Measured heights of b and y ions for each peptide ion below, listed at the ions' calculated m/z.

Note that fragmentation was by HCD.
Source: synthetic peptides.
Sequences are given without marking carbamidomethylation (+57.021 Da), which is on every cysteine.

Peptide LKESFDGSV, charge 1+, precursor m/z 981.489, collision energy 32
118.09 ... 3.0 y1 | 205.12 ... 10.0 y2 | 242.19 ... 63.0 b2 | 262.14 ... 11.0 y3 | 371.23 ... 69.0 b3 | 377.17 ... 15.0 y4 | 458.26 ... 34.0 b4 | 524.24 ... 16.0 y5 |
605.33 ... 49.0 b5 | 611.27 ... 19.0 y6 | 720.36 ... 100.0 b6 | 740.31 ... 18.0 y7 | 777.38 ... 26.0 b7 | 864.41 ... 53.0 b8 | 868.40 ... 42.0 y8

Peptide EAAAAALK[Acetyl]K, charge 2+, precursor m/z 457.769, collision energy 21
147.11 ... 13.0 y1 | 201.09 ... 20.0 b2 | 272.12 ... 14.0 b3 | 317.22 ... 15.0 y2 | 322.21 ... 10.0 y6²⁺ | 343.16 ... 5.0 b4 | 357.73 ... 20.0 y7²⁺ | 414.20 ... 4.0 b5 |
430.30 ... 30.0 y3 | 501.34 ... 87.0 y4 | 572.38 ... 100.0 y5 | 643.41 ... 39.0 y6 | 714.45 ... 48.0 y7

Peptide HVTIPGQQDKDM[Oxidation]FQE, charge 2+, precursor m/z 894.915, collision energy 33
237.13 ... 100.0 b2 | 276.12 ... 2.0 y2 | 338.18 ... 41.0 b3 | 423.19 ... 2.0 y3 | 451.27 ... 23.0 b4 | 669.79 ... 3.0 y11²⁺ | 683.82 ... 2.0 b12²⁺ | 733.40 ... 3.0 b7 |
757.36 ... 2.0 b13²⁺ | 813.34 ... 6.0 y6 | 821.39 ... 2.0 b14²⁺ | 861.46 ... 2.0 b8 | 928.37 ... 5.0 y7 | 976.48 ... 2.0 b9 | 1056.43 ... 2.0 y8 | 1219.61 ... 2.0 b11 |
1241.51 ... 3.0 y10 | 1338.56 ... 37.0 y11 | 1451.65 ... 2.0 y12 | 1552.69 ... 4.0 y13

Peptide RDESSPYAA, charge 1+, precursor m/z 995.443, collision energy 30
272.14 ... 72.0 b2 | 401.18 ... 100.0 b3 | 421.21 ... 97.0 y4 | 488.21 ... 29.0 b4 | 575.24 ... 90.0 b5 | 835.36 ... 22.0 b7 | 906.40 ... 67.0 b8

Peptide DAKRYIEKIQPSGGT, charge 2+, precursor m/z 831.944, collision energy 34
120.07 ... 2.0 y1 | 177.09 ... 4.0 y2 | 187.07 ... 1.0 b2 | 234.11 ... 1.0 y3 | 321.14 ... 11.0 y4 | 418.19 ... 100.0 y5 | 471.27 ... 9.0 b4 | 502.78 ... 10.0 b8²⁺ |
546.25 ... 8.0 y6 | 559.32 ... 9.0 b9²⁺ | 623.35 ... 15.0 b10²⁺ | 634.33 ... 4.0 b5 | 671.88 ... 6.0 b11²⁺ | 715.39 ... 5.0 b12²⁺ | 743.90 ... 4.0 b13²⁺ | 747.41 ... 9.0 b6 |
772.41 ... 4.0 b14²⁺ | 774.43 ... 9.0 y14²⁺ | 787.43 ... 3.0 y8 | 876.46 ... 23.0 b7 | 916.47 ... 2.0 y9 | 1004.55 ... 30.0 b8 | 1117.64 ... 23.0 b9 | 1245.69 ... 59.0 b10

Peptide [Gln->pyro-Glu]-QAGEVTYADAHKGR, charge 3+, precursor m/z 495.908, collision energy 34
175.12 ... 4.0 y1 | 183.08 ... 19.0 b2 | 232.14 ... 11.0 y2 | 240.10 ... 2.0 b3 | 249.15 ... 7.0 y4²⁺ | 284.67 ... 15.0 y5²⁺ | 342.18 ... 12.0 y6²⁺ | 360.24 ... 17.0 y3 |
369.14 ... 30.0 b4 | 377.70 ... 45.0 y7²⁺ | 459.23 ... 66.0 y8²⁺ | 468.21 ... 2.0 b5 | 497.29 ... 17.0 y4 | 509.76 ... 100.0 y9²⁺ | 559.29 ... 38.0 y10²⁺ | 568.33 ... 28.0 y5 |
569.26 ... 3.0 b6 | 652.32 ... 4.0 y12²⁺ | 683.36 ... 30.0 y6 | 754.40 ... 50.0 y7 | 917.46 ... 19.0 y8 | 1018.51 ... 4.0 y9

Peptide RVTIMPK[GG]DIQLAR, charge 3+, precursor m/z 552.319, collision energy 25
175.12 ... 9.0 y1 | 246.16 ... 4.0 y2 | 300.70 ... 2.0 y5²⁺ | 357.22 ... 4.0 b3 | 359.24 ... 7.0 y3 | 470.31 ... 29.0 b4 | 470.77 ... 3.0 b7²⁺ | 487.30 ... 18.0 y4 |
527.80 ... 100.0 y8²⁺ | 584.83 ... 5.0 b9²⁺ | 593.32 ... 11.0 y9²⁺ | 600.38 ... 12.0 y5 | 601.35 ... 78.0 b5 | 648.86 ... 6.0 b10²⁺ | 705.40 ... 3.0 b11²⁺ | 715.41 ... 72.0 y6 |
957.55 ... 5.0 y7 | 1054.60 ... 17.0 y8

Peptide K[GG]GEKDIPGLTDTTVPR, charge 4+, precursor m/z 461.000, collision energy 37
136.59 ... 4.0 y2²⁺ | 175.12 ... 33.0 y1 | 186.12 ... 2.0 y3²⁺ | 272.17 ... 100.0 y2 | 300.17 ... 2.0 b2 | 336.67 ... 3.0 b5²⁺ | 371.24 ... 45.0 y3 | 393.21 ... 3.0 b6²⁺ |
429.21 ... 6.0 b3 | 441.74 ... 6.0 b7²⁺ | 470.25 ... 16.0 b8²⁺ | 472.29 ... 59.0 y4 | 526.79 ... 6.0 b9²⁺ | 557.30 ... 4.0 b4 | 573.34 ... 42.0 y5 | 672.33 ... 24.0 b5 |
688.36 ... 31.0 y6 | 771.41 ... 12.0 y14²⁺ | 785.42 ... 38.0 b6 | 789.41 ... 11.0 y7 | 882.47 ... 3.0 b7 | 939.49 ... 22.0 b8 | 1052.57 ... 5.0 b9

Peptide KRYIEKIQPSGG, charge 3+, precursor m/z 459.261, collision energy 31
133.06 ... 100.0 y2 | 220.09 ... 21.0 y3 | 281.18 ... 2.0 b4²⁺ | 285.20 ... 7.0 b2 | 317.15 ... 49.0 y4 | 345.70 ... 5.0 b5²⁺ | 409.75 ... 19.0 b6²⁺ | 448.27 ... 6.0 b3 |
466.29 ... 28.0 b7²⁺ | 530.32 ... 44.0 b8²⁺ | 561.35 ... 13.0 b4 | 578.85 ... 8.0 b9²⁺ | 622.36 ... 17.0 b10²⁺ | 624.34 ... 3.0 y11²⁺ | 650.87 ... 5.0 b11²⁺ | 686.38 ... 5.0 y7 |
690.39 ... 54.0 b5 | 815.43 ... 4.0 y8 | 818.49 ... 20.0 b6 | 931.57 ... 9.0 b7 | 1059.63 ... 9.0 b8

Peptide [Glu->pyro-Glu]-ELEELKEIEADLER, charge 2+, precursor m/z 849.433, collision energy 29
175.12 ... 26.0 y1 | 225.12 ... 14.0 b2 | 304.16 ... 6.0 y2 | 354.17 ... 56.0 b3 | 417.25 ... 55.0 y3 | 483.21 ... 100.0 b4 | 532.27 ... 14.0 y4 | 548.28 ... 1.0 b9²⁺ |
551.79 ... 39.0 y9²⁺ | 596.29 ... 20.0 b5 | 603.31 ... 36.0 y5 | 608.33 ... 45.0 y10²⁺ | 672.85 ... 17.0 y11²⁺ | 724.39 ... 3.0 b6 | 732.35 ... 54.0 y6 | 737.38 ... 10.0 y12²⁺ |
845.44 ... 65.0 y7 | 853.43 ... 36.0 b7 | 966.51 ... 14.0 b8 | 974.48 ... 97.0 y8 | 1095.56 ... 5.0 b9 | 1102.57 ... 51.0 y9 | 1166.59 ... 2.0 b10 | 1215.66 ... 11.0 y10 |
1281.62 ... 11.0 b11 | 1344.70 ... 3.0 y11 | 1394.70 ... 1.0 b12 | 1523.75 ... 3.0 b13

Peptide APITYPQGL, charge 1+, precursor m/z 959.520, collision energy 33
132.10 ... 2.0 y1 | 169.10 ... 12.0 b2 | 282.18 ... 8.0 b3 | 317.18 ... 10.0 y3 | 383.23 ... 23.0 b4 | 414.23 ... 100.0 y4 | 546.29 ... 9.0 b5 | 577.30 ... 14.0 y5

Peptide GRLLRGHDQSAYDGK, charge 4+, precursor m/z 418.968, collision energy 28
147.11 ... 11.0 y1 | 204.13 ... 66.0 y2 | 241.62 ... 5.0 y4²⁺ | 264.16 ... 4.0 b7³⁺ | 277.13 ... 1.0 y5²⁺ | 298.70 ... 2.0 b5²⁺ | 302.51 ... 24.0 b8³⁺ | 319.16 ... 29.0 y3 |
327.21 ... 2.0 b3 | 345.19 ... 44.0 b9³⁺ | 374.20 ... 26.0 b10³⁺ | 395.74 ... 39.0 b7²⁺ | 397.88 ... 6.0 b11³⁺ | 453.26 ... 100.0 b8²⁺ | 482.22 ... 42.0 y4 | 490.58 ... 8.0 b13³⁺ |
517.29 ... 28.0 b9²⁺ | 553.26 ... 24.0 y5 | 560.80 ... 33.0 b10²⁺ | 596.32 ... 43.0 b11²⁺ | 640.29 ... 23.0 y6 | 677.85 ... 5.0 b12²⁺

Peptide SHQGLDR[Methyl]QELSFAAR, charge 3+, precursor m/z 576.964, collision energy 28
175.12 ... 4.0 y1 | 225.10 ... 62.0 b2 | 353.16 ... 13.0 b3 | 464.26 ... 1.0 y4 | 523.26 ... 2.0 b5 | 533.26 ... 5.0 b9²⁺ | 546.30 ... 12.0 y9²⁺ | 551.29 ... 5.0 y5 |
589.80 ... 3.0 b10²⁺ | 603.81 ... 4.0 y10²⁺ | 638.29 ... 1.0 b6 | 660.36 ... 5.0 y11²⁺ | 664.38 ... 5.0 y6 | 688.87 ... 64.0 y12²⁺ | 752.90 ... 100.0 y13²⁺ | 793.42 ... 2.0 y7 |
821.43 ... 1.0 y14²⁺ | 921.48 ... 2.0 y8